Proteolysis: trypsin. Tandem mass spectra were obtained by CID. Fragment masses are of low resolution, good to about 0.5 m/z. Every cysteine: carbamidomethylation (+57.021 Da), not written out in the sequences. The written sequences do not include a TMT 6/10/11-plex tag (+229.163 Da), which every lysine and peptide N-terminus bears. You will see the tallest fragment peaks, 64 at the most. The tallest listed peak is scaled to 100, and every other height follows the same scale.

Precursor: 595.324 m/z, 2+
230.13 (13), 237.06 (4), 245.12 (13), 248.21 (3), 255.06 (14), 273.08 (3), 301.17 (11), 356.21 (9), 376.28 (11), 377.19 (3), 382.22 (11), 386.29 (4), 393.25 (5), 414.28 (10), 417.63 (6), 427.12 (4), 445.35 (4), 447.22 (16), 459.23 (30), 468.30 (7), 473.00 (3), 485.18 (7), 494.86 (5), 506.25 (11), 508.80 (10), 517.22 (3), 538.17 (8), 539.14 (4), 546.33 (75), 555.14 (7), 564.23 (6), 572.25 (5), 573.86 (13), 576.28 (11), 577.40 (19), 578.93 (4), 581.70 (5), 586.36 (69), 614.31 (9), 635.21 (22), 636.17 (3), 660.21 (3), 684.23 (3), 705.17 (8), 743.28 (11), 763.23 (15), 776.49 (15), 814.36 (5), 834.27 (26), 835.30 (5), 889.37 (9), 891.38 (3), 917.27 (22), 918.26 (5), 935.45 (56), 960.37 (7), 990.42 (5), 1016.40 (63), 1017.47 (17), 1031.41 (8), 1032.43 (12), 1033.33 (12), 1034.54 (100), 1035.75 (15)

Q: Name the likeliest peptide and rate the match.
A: YIEQATVH (prob. 99%)

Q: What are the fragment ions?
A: 255.06 = y2 +VH | 356.21 = y3 +T | 427.12 = y4 +A | 555.14 = y5 +Q | 684.23 = y6 +E | 393.25 = b1 +Y | 506.25 = b2 +I | 635.21 = b3 +E | 763.23 = b4 +Q | 834.27 = b5 +A | 935.45 = b6 +T | 1034.54 = b7 +V | 237.06 = y2-H2O | 538.17 = y5-NH3 | 1016.40 = b7-H2O | 586.36 = prec-H2O++ | 636.17 = b3 iso1 | 835.30 = b5 iso1